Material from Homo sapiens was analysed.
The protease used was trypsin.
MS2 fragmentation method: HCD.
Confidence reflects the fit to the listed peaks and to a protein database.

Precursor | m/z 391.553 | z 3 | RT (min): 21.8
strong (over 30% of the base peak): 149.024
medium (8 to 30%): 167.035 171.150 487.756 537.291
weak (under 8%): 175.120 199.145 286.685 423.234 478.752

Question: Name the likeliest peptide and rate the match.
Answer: VVEASDRLQR
Reliability: high, 99%

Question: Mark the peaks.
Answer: 171.150: a2+, 175.120: y1+, 199.145: b2+, 286.685: y4++, 423.234: y7++, 478.752: y8-H2O++, 487.756: y8++, 537.291: y9++

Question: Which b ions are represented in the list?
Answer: b2.